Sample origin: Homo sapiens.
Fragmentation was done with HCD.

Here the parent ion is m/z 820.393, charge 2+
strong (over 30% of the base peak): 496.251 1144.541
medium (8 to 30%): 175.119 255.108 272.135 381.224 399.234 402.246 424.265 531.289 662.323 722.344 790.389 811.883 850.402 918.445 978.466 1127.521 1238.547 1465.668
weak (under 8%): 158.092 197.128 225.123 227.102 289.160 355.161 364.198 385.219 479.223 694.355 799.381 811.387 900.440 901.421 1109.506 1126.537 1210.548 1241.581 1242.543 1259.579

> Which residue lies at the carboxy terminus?
That is arginine (R).

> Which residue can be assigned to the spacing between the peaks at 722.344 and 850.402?
The peaks are 128.058 apart, matching glutamine (Q) with residue mass 128.059.

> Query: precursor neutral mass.
It is 1638.771 Da, since (m/z − 1.00728) × 2 gives that value.

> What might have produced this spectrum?
#1 (pyro)-QLRDPEQQMELNR, probability 99%

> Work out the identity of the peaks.
158.09 → y1-NH3
175.12 → y1
197.13 → a2
225.12 → b2
227.10 → internal PE
272.14 → y2-NH3
289.16 → y2
355.16 → internal PEQ
364.20 → b3-NH3
381.22 → b3
385.22 → y3-NH3
402.25 → y3
479.22 → b4-NH3
496.25 → b4
531.29 → y4
662.32 → y5
694.36 → a6
722.34 → b6
790.39 → y6
811.39 → parent-H2O²⁺
811.88 → parent-NH3²⁺
850.40 → b7
900.44 → y7-H2O
901.42 → y7-NH3
918.45 → y7
978.47 → b8
1109.51 → b9
1126.54 → y9-H2O
1127.52 → y9-NH3
1144.54 → y9
1210.55 → a10
1238.55 → b10
1242.54 → y10-NH3
1259.58 → y10
1465.67 → b12

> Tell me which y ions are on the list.
y1, y2, y3, y4, y5, y6, y7, y9 and y10.

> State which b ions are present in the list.
b2, b3, b4, b6, b7, b8, b9, b10 and b12.